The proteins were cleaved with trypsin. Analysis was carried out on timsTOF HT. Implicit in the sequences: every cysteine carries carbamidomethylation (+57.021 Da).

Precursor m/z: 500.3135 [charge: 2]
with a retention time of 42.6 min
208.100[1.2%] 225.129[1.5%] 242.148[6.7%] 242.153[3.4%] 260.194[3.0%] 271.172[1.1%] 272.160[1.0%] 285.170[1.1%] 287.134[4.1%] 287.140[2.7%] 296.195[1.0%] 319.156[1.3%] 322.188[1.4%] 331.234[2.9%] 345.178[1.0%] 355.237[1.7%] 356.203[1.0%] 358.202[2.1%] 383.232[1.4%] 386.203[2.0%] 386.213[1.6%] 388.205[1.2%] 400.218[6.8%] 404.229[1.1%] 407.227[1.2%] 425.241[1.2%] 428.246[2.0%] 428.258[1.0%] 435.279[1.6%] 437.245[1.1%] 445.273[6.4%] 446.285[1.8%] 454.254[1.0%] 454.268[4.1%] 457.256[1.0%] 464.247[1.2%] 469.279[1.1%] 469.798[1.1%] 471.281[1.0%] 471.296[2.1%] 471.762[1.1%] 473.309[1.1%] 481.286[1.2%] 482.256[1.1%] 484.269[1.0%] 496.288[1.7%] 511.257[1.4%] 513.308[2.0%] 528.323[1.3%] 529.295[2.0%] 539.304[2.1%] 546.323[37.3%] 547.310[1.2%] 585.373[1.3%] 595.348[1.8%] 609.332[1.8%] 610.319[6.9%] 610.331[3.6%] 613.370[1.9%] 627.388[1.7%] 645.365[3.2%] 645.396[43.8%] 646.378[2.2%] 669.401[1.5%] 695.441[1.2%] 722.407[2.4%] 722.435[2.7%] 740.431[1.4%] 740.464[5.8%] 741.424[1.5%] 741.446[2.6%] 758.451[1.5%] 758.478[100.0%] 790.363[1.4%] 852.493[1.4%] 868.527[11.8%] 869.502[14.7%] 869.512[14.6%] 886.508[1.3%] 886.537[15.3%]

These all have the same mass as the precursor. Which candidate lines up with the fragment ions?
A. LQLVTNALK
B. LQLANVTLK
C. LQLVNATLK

A fits best. Looking at matched b and y ions, we get 11 for A, 7 for B and 8 for C.

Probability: 99%
Peak annotations: 242.148 -> b2+, 260.194 -> y2+, 287.134 -> internal TNA, 331.234 -> y3+, 355.237 -> b3+, 386.203 -> internal VTNA, 400.218 -> internal TNAL, 428.246 -> y4-NH3+, 445.273 -> y4+, 528.323 -> y5-H2O+, 529.295 -> y5-NH3+, 546.323 -> y5+, 627.388 -> y6-H2O+, 645.396 -> y6+, 669.401 -> b6+, 722.407 -> b7-H2O+, 740.431 -> b7+, 740.464 -> y7-H2O+, 741.446 -> y7-NH3+, 758.478 -> y7+, 868.527 -> y8-H2O+, 869.512 -> y8-NH3+, 886.537 -> y8+